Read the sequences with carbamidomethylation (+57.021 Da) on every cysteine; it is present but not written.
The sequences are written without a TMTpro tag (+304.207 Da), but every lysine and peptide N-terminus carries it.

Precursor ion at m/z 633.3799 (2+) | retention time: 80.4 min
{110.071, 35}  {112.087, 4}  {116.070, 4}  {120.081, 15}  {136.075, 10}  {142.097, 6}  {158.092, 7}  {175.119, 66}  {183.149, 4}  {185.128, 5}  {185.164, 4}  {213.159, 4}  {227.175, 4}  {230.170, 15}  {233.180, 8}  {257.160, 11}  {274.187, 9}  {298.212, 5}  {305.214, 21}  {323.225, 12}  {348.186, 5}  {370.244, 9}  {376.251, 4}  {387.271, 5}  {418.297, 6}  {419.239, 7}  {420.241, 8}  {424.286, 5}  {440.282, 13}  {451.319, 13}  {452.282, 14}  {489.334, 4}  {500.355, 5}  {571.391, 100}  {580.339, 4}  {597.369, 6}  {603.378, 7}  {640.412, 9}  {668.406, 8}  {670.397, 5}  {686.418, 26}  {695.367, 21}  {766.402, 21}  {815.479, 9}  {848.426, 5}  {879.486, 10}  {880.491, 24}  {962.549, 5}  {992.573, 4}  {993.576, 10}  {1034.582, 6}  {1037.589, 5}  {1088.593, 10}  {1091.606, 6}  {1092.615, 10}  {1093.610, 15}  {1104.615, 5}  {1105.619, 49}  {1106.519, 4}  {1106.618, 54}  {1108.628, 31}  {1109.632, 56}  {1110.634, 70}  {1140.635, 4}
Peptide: FQN(+0.98)ALLVR
How sure: about even, 50%
Alternative assignments: FQN(+0.98)ALIVR (about even, 50%)
Leucine and isoleucine cannot be told apart here.
Fragment ions (top candidate):
R-NH3 immonium	112.087
F immonium	120.081
y1-NH3	158.092
y1	175.119
y2-NH3	257.160
y2	274.187
internal ALL	298.212
tag ion	305.214
y3-NH3	370.244
y3	387.271
a1	424.286
b1	452.282
y4	500.355
y5	571.391
b2	580.339
y6	686.418
b3	695.367
b4	766.402
b5	879.486
b6	992.573

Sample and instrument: Taxon: Homo sapiens. Digestion protease: trypsin. Acquisition details: instrument Orbitrap Exploris 480, fragmentation HCD.